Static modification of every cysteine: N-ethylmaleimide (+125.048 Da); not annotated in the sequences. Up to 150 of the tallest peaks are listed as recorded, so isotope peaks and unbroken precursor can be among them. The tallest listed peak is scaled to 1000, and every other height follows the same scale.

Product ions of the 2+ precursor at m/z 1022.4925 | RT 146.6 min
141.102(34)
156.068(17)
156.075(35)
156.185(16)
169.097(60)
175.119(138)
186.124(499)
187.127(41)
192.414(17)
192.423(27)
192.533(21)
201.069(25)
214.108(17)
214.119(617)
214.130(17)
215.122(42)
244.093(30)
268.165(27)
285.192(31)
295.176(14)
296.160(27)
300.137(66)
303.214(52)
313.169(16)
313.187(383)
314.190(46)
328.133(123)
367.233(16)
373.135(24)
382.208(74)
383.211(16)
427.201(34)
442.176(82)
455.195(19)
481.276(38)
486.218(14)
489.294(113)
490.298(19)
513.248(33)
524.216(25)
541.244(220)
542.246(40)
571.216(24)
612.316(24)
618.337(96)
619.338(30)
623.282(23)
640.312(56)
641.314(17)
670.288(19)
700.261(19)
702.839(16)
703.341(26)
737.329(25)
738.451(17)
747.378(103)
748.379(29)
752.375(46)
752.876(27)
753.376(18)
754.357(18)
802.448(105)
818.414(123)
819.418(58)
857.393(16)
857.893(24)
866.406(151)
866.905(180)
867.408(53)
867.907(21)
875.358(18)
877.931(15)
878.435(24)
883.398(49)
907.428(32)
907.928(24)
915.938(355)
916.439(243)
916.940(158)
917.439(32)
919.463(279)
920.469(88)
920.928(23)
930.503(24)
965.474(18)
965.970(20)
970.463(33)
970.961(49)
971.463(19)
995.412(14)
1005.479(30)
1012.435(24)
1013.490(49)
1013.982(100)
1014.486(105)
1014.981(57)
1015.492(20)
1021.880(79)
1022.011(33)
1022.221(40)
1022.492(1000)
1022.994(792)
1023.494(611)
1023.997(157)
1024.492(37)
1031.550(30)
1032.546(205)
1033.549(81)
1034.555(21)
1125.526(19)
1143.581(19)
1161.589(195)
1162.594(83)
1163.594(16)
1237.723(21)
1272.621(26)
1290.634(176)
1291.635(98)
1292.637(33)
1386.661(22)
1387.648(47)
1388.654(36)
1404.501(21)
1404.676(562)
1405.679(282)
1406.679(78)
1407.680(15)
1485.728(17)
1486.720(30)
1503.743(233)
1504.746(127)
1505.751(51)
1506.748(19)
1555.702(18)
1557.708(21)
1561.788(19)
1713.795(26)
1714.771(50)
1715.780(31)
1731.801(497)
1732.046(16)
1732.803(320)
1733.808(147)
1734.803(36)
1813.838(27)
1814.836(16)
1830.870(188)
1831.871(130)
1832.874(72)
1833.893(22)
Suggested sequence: NVVCVNEELTAEEWKR
Match probability: 99%
Chemical formula: C88H138N24O30S; Calculated mass: 2042.9731 Da; Precursor mass error: -1.3 ppm; Bond coverage: 15 of 15; Stretches of unproven order: none
Peak assignments:
175.119 → y1
303.214 → y2
489.294 → y3
618.337 → y4
747.378 → y5
818.414 → y6
919.463 → y7
1032.546 → y8
1161.589 → y9
1290.634 → y10
1404.676 → y11
702.839 → y11++
1503.743 → y12
752.375 → y12++
1731.801 → y13
866.406 → y13++
1830.870 → y14
915.938 → y14++
965.474 → y15++
214.119 → b2
313.187 → b3
541.244 → b4
640.312 → b5
754.357 → b6
883.398 → b7
1012.435 → b8
1125.526 → b9
1555.702 → b13
1143.581 → y9-H2O
1272.621 → y10-H2O
1386.661 → y11-H2O
1387.648 → y11-NH3
1485.728 → y12-H2O
1486.720 → y12-NH3
1713.795 → y13-H2O
1714.771 → y13-NH3
857.393 → y13-H2O++
857.893 → y13-NH3++
1813.838 → y14-NH3
907.428 → y14-NH3++
295.176 → b3-H2O
296.160 → b3-NH3
524.216 → b4-NH3
623.282 → b5-NH3
737.329 → b6-NH3
995.412 → b8-NH3
186.124 → a2
285.192 → a3
513.248 → a4
612.316 → a5
1013.490 → p-H2O++
1013.982 → p-NH3++
1022.492 → p++
244.093 → internal-NE
300.137 → internal-VC-CO
328.133 → internal-VC
373.135 → internal-NEE
427.201 → internal-VVC
442.176 → internal-CVN
486.218 → internal-NEEL
571.216 → internal-CVNE
187.127 → a2 isotope
215.122 → b2 isotope
314.190 → b3 isotope
490.298 → y3 isotope
542.246 → b4 isotope
619.338 → y4 isotope
641.314 → b5 isotope
703.341 → y11++ isotope
748.379 → y5 isotope
752.876 → y12++ isotope
753.376 → y12++ 2nd isotope
819.418 → y6 isotope
866.905 → y13++ isotope
867.408 → y13++ 2nd isotope
867.907 → y13++ 3rd isotope
907.928 → y14-NH3++ isotope
916.439 → y14++ isotope
916.940 → y14++ 2nd isotope
917.439 → y14++ 3rd isotope
920.469 → y7 isotope
965.970 → y15++ isotope
1014.486 → p-NH3++ isotope
1014.981 → p-NH3++ 2nd isotope
1022.994 → p++ isotope
1023.494 → p++ 2nd isotope
1023.997 → p++ 3rd isotope
1033.549 → y8 isotope
1034.555 → y8 2nd isotope
1162.594 → y9 isotope
1163.594 → y9 2nd isotope
1291.635 → y10 isotope
1292.637 → y10 2nd isotope
1388.654 → y11-NH3 isotope
1405.679 → y11 isotope
1406.679 → y11 2nd isotope
1407.680 → y11 3rd isotope
1504.746 → y12 isotope
1505.751 → y12 2nd isotope
1506.748 → y12 3rd isotope
1715.780 → y13-NH3 isotope
1732.803 → y13 isotope
1733.808 → y13 2nd isotope
1734.803 → y13 3rd isotope
1814.836 → y14-NH3 isotope
1831.871 → y14 isotope
1832.874 → y14 2nd isotope

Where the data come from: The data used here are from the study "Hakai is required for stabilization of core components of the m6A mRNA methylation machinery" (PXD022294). The sample comes from Drosophila melanogaster. Experimental condition: strain: S2R+; material: cells; genotype: control knockdown (lacZ dsRNA). Digested with trypsin. Setup: Q Exactive Plus, HCD.